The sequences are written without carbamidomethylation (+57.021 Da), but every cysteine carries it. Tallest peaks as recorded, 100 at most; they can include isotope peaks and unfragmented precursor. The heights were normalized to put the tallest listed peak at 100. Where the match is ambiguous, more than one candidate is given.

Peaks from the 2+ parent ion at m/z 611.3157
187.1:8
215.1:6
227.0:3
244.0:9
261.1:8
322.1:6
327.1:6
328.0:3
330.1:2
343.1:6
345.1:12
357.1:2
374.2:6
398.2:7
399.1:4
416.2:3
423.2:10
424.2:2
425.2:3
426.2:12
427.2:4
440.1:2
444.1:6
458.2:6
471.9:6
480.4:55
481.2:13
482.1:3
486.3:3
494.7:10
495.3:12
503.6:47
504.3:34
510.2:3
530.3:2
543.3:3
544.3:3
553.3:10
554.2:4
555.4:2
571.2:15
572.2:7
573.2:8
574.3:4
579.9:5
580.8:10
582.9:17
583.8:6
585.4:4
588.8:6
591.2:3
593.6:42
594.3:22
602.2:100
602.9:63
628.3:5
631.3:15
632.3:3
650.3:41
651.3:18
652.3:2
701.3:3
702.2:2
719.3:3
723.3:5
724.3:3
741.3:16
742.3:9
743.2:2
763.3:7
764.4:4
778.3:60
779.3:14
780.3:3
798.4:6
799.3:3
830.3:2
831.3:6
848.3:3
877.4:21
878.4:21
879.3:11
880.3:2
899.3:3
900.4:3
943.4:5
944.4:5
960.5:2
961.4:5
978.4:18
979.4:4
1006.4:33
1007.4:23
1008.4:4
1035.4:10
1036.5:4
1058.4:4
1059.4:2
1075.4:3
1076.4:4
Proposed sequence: WGTVFQELNK
Estimated confidence: 99%
Alternative assignments: nothing close
Mods: none
Measured neutral mass: 1220.617 Da
Termini: one end was not made by the enzyme
Residues whose order the peaks leave open: none
Fragment ions: 244.0: b2 | 261.1: y2 | 327.1: b3-H2O | 345.1: b3 | 357.1: y3-NH3 | 374.2: y3 | 416.2: a4 | 426.2: b4-H2O | 444.1: b4 | 573.2: b5-H2O | 574.3: b5-H2O 13C | 591.2: b5 | 602.2: prec-H2O++ | 631.3: y5 | 632.3: y5 13C | 701.3: b6-H2O | 719.3: b6 | 778.3: y6 | 779.3: y6 13C | 830.3: b7-H2O | 831.3: b7-NH3 | 848.3: b7 | 877.4: y7 | 943.4: b8-H2O | 960.5: y8-H2O | 978.4: y8 | 979.4: y8 13C | 1035.4: y9 | 1036.5: y9 13C | 1075.4: b9

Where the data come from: Conditions of this sample: run type: standard; material: synthetic tryptic peptide pool. Instrument: Orbitrap Fusion ETD, CID. Low-resolution MS/MS; allow 0.5 m/z on fragment masses. Material: synthetic peptides.